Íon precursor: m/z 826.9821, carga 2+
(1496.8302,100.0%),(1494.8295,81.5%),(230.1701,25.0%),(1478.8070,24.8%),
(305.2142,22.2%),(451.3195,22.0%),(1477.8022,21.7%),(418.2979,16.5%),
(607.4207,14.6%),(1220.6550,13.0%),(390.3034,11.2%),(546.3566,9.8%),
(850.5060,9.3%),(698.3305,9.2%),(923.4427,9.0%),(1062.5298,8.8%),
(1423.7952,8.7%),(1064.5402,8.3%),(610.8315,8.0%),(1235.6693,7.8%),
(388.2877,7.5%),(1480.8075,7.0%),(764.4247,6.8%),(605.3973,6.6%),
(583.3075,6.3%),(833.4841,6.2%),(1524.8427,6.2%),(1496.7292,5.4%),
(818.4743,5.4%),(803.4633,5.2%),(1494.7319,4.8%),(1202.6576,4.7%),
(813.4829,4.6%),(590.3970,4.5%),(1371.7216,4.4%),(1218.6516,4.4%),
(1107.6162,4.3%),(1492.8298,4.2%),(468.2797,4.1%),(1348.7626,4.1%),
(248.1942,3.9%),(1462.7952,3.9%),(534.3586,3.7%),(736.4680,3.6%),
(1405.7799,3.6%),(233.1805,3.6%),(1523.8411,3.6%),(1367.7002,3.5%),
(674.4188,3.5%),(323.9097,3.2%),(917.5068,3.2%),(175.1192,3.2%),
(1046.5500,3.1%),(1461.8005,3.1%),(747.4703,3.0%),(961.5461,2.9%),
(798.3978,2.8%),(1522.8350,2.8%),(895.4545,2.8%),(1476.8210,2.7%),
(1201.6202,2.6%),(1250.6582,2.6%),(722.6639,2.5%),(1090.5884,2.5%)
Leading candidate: [+304.2071]-LQQENERK[+304.2071] (99%)
Precursor mass error: -0.4 ppm
Source protein: cAMP-dependent protein kinase type II-beta regulatory subunit (Prkar2b, P12369)
Protein positions: 39-46
Residues whose order the peaks leave open: none
Identified fragments: 305.2142 (whole tag); 390.3034 (a1+); 418.2979 (b1+); 451.3195 (y1+); 546.3566 (b2+); 590.3970 (y2-NH3+); 607.4207 (y2+); 674.4188 (b3+); 736.4680 (y3+); 803.4633 (b4+); 818.4743 (precursor-NH3++); 833.4841 (y4-NH3+); 850.5060 (y4+); 917.5068 (b5+); 961.5461 (y5-H2O+); 1046.5500 (b6+); 1090.5884 (y6-NH3+); 1107.6162 (y6+); 1202.6576 (b7+); 1218.6516 (y7-NH3+); 1235.6693 (y7+)

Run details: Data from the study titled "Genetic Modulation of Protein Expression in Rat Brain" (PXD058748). The sample analysed here came from Rattus norvegicus. Sample conditions: material: whole brain. Protease for the digest: trypsin. Instrument: Orbitrap Fusion, HCD.